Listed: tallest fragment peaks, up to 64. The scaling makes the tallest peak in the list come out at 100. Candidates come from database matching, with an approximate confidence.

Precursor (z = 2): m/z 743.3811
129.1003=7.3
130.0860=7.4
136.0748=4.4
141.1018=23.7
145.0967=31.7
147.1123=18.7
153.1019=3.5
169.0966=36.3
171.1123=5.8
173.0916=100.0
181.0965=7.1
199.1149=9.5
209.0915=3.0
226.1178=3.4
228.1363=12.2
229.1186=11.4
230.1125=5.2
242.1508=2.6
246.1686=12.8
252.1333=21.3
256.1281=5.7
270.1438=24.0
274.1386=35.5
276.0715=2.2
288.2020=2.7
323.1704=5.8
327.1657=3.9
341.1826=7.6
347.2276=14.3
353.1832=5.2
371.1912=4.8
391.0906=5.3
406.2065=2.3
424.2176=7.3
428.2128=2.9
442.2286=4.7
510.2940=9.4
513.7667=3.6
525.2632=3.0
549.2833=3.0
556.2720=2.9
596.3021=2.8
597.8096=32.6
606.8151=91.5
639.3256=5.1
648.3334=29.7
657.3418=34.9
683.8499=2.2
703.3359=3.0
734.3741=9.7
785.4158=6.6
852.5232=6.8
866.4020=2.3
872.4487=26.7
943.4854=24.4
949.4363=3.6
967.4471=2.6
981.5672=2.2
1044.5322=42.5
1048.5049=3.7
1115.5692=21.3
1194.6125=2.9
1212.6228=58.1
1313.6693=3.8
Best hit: TATPATASQFYTVK
Probability correct: 99%
Molecular formula: C67H104N16O22
Theoretical neutral mass: 1484.7511 Da
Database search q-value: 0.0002
Species: Escherichia coli
Stretches of unproven order: T1-A2, Q9-F10, T12-V13
Marked peaks:
- 173.0916: b2+
- 606.8151: y11++
- 1212.6228: y11+
- 1044.5322: y9+
- 169.0966: int(PA)
- 274.1386: b3+
- 657.3418: y12++
- 597.8096: y11-H2O++
- 145.0967: a2+
- 648.3334: y12-H2O++
- 872.4487: y7+
- 943.4854: y8+
- 270.1438: int(ATP)
- 141.1018: int(PA-CO)
- 252.1333: int(ATP-H2O)
- 1115.5692: y10+
- 147.1123: y1+
- 347.2276: y3+
- 734.3741: p-H2O++
- 510.2940: y4+
- 341.1826: int(ATPA)
- 130.0860: y1-NH3+
- 129.1003: y1-H2O+
- 424.2176: b5-H2O+
- 785.4158: y6+
- 256.1281: b3-H2O+
- 353.1832: b4-H2O+
- 371.1912: b4+
- 442.2286: b5+
- 136.0748: Imm-Y
- 1313.6693: y12+
- 513.7667: y9-H2O++
- 549.2833: y10-H2O++
- 525.2632: b6-H2O+
- 428.2128: y7-NH3++
- 556.2720: int(PATASQ)
- 1194.6125: y11-H2O+
- 596.3021: b7-H2O+
- 683.8499: y13-H2O++

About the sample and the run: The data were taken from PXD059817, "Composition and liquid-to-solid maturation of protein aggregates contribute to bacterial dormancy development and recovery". Biological source: Escherichia coli. Cells lysed by homogenizer and sonication; aggregate pellet washed with Triton X-100/deoxycholate, solubilized in 8 M urea, reduced, alkylated, trypsin digested, C18 cleaned; nano-LC C18 reverse phase, Q Exactive HF positive mode DDA top 10. Conditions of this sample: material: cells; extract: insoluble protein aggregates (detergent-washed pellet). Peptides were produced with trypsin as the protease. Instrument for these spectra: Q Exactive HF.